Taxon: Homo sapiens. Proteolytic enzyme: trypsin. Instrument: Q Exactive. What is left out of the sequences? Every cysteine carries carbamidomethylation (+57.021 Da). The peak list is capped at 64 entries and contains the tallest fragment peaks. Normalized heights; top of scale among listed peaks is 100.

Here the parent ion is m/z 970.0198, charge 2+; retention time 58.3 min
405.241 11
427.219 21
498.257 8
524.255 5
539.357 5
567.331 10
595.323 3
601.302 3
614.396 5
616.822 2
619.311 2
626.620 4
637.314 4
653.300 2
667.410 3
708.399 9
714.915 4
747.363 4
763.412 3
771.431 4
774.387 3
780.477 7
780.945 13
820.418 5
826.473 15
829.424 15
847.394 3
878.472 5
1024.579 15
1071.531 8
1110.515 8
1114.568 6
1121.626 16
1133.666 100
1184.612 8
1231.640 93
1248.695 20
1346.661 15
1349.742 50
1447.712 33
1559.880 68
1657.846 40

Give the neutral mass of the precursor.
1938.025 Da, where the mass equals 2 times (m/z − 1.00728).

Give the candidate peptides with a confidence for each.
PLAPITDPQQLQLS[Phospho]PLK
ID confidence: 98%
Competing matches: n/a

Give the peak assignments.
427.219 is int(PITD), 524.255 is y4, 539.357 is y5-H3PO4, 567.331 is y10-H3PO4++, 619.311 is y5-H2O, 667.410 is y6-H3PO4, 708.399 is b7, 820.418 is y14-H2O++, 829.424 is y14++, 878.472 is y7, 1133.666 is y10-H3PO4, 1231.640 is y10, 1248.695 is y11-H3PO4, 1346.661 is y11, 1349.742 is y12-H3PO4, 1447.712 is y12, 1559.880 is y14-H3PO4, 1657.846 is y14

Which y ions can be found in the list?
y4, y7, y10, y11, y12 and y14.

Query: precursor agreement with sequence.
Compared with the calculated m/z (970.0186), the error amounts to +1.2 ppm.

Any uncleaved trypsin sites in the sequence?
The peptide contains none.